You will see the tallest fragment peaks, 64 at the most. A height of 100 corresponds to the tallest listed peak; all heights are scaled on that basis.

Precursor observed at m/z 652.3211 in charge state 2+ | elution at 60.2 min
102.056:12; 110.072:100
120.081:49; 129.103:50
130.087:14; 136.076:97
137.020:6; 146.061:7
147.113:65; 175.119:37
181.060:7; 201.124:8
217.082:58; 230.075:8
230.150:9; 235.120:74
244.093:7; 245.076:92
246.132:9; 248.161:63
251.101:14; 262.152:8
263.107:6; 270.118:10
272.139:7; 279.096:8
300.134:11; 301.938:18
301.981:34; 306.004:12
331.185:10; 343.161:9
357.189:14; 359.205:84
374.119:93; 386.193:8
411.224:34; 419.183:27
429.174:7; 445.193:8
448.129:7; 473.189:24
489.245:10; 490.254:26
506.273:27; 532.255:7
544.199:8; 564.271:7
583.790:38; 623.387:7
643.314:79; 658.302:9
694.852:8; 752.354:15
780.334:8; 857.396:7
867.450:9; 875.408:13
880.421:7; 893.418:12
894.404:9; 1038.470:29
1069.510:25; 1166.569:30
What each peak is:
ion	m/z
y1 +K	147.113
y2 +T	248.161
y3 +Y	411.224
y5 +VL	623.387
y7 +ED	867.450
y8 +W[+15.9949]	1069.510
y9 +P	1166.569
y9++	583.790
b2 +HP	235.120
b6	780.334
b7 +L	893.418
y1-H2O	129.103
y1-NH3	130.087
y2-H2O	230.150
b3-H2O	419.183
b7-H2O	875.408
b8-H2O	1038.470
parent-H2O++	643.314
internal-ED-CO	217.082
internal-ED	245.076
internal-PW[+15.9949]-CO	272.139
internal-PW[+15.9949]	300.134
E immonium	102.056
H immonium	110.072
Y immonium	136.076
Best hit: HPW[+15.9949]EDVLYTK, probability 0.90
Formula: C61H86N14O18
Monoisotopic mass: 1302.6245 Da
Precursor mass error: +2.4 ppm
Explained intensity: 60%
Backbone bonds with an ion: 8 of 9
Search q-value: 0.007
Order taken from the database: E4-D5

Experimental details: The sample comes from Arabidopsis thaliana. Recorded for this sample: strain: Columbia-0; genotype: wild type. Proteolytic enzyme: trypsin. MS2 spectra: HCD, acquired on Q Exactive HF.